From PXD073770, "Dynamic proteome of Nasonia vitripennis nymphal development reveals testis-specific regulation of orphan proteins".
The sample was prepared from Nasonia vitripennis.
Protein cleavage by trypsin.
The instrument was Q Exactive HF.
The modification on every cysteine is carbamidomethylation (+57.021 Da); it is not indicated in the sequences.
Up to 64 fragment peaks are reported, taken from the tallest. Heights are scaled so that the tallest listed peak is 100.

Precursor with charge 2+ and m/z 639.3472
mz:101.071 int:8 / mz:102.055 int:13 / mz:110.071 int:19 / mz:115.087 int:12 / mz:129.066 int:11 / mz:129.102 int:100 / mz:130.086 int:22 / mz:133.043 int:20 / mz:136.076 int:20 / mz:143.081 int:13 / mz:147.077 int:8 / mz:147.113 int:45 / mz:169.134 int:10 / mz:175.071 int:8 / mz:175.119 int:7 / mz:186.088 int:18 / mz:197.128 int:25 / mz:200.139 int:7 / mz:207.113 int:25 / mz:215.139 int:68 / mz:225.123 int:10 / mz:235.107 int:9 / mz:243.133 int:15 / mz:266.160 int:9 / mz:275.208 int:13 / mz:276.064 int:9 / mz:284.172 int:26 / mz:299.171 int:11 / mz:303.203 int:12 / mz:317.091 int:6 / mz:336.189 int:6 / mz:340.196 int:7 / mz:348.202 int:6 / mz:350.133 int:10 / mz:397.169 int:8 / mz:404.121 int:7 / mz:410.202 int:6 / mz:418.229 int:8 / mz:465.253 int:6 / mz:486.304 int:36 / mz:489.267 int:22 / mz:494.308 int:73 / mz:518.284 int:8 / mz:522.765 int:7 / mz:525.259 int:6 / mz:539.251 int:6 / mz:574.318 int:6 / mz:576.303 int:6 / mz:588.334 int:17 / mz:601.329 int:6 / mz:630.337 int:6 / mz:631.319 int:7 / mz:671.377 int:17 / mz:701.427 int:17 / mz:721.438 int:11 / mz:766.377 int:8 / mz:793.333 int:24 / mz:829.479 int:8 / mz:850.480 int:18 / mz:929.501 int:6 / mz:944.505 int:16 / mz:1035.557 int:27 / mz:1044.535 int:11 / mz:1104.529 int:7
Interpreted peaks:
147.113,y1
284.172,y2
494.308,y4
721.438,y6
850.480,y7
1035.557,y9
518.284,y9++
243.133,b2
129.102,y1-H2O
130.086,y1-NH3
266.160,y2-H2O
225.123,b2-H2O
410.202,b4-H2O
539.251,b5-H2O
766.377,b7-H2O
102.055,a1
215.139,a2
630.337,prec-H2O++
299.171,int. IGQ
348.202,int. PIH
101.071,Imm-Q
110.071,Imm-H
Match: EIGQENIPIHK
Confidence in the match: 0.99
Calculated mass: 1276.6776 Da; Error: +1.8 ppm; Share of listed intensity explained: 51%; Backbone bonds with an ion: 6 of 10; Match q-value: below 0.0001; Taxon: Nasonia vitripennis; Observed mass: 1276.680 Da; Order not fixed by the main ion series: E1-I2, G3-Q4, N6-I7, P8-I9